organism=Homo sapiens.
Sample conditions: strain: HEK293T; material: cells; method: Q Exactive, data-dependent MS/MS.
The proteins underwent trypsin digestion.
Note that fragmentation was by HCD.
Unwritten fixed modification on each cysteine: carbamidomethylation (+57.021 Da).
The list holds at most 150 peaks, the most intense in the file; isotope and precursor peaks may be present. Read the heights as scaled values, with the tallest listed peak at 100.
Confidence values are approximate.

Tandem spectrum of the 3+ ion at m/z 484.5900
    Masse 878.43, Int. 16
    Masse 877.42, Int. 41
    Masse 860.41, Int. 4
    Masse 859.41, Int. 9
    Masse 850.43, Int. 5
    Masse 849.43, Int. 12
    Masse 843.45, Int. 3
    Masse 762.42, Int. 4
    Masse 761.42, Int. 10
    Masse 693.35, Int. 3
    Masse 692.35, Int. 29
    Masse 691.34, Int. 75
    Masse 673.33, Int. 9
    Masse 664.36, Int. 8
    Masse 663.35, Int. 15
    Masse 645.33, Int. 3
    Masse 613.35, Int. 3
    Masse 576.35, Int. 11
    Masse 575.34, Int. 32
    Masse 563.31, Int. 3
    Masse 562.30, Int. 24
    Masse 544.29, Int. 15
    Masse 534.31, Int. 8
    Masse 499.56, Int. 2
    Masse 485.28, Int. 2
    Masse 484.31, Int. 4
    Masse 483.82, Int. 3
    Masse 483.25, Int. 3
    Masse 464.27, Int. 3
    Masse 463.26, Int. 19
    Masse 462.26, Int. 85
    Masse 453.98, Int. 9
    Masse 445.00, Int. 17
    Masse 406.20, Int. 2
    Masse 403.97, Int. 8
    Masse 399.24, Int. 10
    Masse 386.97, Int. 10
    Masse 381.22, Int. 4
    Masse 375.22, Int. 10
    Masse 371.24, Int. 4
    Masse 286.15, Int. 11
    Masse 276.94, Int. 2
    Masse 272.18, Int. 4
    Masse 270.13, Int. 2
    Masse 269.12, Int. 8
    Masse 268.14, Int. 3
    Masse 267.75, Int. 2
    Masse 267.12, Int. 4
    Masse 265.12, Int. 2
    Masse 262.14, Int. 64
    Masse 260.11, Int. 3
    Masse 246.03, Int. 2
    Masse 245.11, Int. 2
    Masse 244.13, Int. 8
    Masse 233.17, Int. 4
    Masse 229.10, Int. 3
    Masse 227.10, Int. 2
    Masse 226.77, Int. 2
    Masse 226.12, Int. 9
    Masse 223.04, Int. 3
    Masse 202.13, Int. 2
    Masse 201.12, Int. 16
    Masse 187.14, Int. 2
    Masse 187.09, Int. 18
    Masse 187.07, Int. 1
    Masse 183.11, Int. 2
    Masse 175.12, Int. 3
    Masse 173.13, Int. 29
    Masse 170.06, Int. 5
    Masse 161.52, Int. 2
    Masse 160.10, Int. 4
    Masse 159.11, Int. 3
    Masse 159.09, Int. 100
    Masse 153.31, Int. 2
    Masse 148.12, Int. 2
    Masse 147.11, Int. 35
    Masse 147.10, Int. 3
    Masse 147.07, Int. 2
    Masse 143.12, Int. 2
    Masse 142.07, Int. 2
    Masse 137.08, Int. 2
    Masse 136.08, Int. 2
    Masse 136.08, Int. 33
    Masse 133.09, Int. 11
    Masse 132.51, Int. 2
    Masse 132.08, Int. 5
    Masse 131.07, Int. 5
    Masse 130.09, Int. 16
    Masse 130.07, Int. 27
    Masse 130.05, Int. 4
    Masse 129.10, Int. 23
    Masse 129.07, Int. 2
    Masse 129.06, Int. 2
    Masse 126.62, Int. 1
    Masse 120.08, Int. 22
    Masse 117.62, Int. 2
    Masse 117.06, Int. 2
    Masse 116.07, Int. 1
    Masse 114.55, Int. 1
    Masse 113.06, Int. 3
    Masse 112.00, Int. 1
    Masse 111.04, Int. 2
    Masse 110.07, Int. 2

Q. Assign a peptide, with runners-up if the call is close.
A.
1. ERLYEWISIDK | very strong

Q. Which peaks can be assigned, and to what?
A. 147.11 is y1; 262.14 is y2; 375.22 is y3; 462.26 is y4; 575.34 is y5; 761.42 is y6; 286.15 is b2; 399.24 is b3; 562.30 is b4; 691.34 is b5; 877.42 is b6; 129.10 is y1-H2O; 130.09 is y1-NH3; 244.13 is y2-H2O; 245.11 is y2-NH3; 268.14 is b2-H2O; 269.12 is b2-NH3; 381.22 is b3-H2O; 544.29 is b4-H2O; 673.33 is b5-H2O; 859.41 is b6-H2O; 371.24 is a3; 534.31 is a4; 849.43 is a6; 173.13 is int(IS-CO); 183.11 is int(IS-H2O); 201.12 is int(IS); 406.20 is int(LYE); 136.08 is Imm-Y; 159.09 is Imm-W; 137.08 is Imm-Y iso1; 148.12 is y1 iso1; 160.10 is Imm-W iso1; 202.13 is int(IS) iso1; 270.13 is b2-NH3 iso1; 463.26 is y4 iso1; 563.31 is b4 iso1; 576.35 is y5 iso1; 692.35 is b5 iso1; 693.35 is b5 iso2; 762.42 is y6 iso1; 850.43 is a6 iso1; 860.41 is b6-H2O iso1; 878.43 is b6 iso1